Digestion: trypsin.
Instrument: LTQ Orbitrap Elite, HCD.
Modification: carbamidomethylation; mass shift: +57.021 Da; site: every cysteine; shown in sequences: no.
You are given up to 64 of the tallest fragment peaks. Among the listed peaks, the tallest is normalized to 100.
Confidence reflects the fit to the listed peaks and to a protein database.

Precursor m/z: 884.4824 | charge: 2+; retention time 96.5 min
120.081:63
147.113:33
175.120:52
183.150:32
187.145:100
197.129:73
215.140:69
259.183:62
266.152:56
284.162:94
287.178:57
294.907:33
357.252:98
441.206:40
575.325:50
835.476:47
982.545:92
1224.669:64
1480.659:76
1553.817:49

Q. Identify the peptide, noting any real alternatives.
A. ITSLEEIFLFSMPIK
Confidence: confident

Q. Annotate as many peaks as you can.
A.
187.145  a(2)
357.252  y(3)
284.162  b(3)-H2O
982.545  y(8)
197.129  b(2)-H2O
215.140  b(2)
1224.669  y(10)
120.081  imm. F
575.325  y(5)
835.476  y(7)
147.113  y(1)

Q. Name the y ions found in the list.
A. y1, y3, y5, y7, y8 and y10.

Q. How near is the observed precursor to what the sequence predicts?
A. The theoretical value, m/z 884.4837, yields a relative error of -1.5 ppm.

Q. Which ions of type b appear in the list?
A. b2.